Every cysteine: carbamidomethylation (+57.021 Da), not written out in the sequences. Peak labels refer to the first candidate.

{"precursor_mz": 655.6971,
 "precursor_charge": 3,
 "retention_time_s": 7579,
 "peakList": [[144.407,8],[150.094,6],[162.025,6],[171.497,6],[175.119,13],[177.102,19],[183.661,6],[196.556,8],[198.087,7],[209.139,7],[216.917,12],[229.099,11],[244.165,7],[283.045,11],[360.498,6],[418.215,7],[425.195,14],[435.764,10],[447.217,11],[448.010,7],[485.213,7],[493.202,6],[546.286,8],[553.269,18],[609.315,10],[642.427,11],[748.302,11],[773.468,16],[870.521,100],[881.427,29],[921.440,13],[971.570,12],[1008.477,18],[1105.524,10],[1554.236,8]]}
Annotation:
ion	m/z
y7	870.521
b10	881.427
y6	773.468
b4	425.195
y1	175.119
y8	971.570
y5	642.427
int(PM)	229.099
y7^2	435.764
b6	609.315
a2	209.139
Suggested sequence: HVGMIAGGTGITPMLQLIR [strong, 90%]
Molecular formula: C86H149N25O23S2 | Intensity explained: 51% | Cleavages seen: 8 of 18 | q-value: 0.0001 | Protein: NADH-cytochrome b5 reductase (LOC115585987, A0A671VNW4) | Organism: Sparus aurata | Observed mass: 1964.069 Da | Order not fixed by the main ion series: H1-M4, I5-A6, G7-G10, L15-I18

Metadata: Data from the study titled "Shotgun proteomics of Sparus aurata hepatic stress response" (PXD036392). The sample was obtained from Sparus aurata. Sample conditions: material: liver; trial: overcrowding; time: 54 days. The sample was digested using trypsin. MS used: Q Exactive.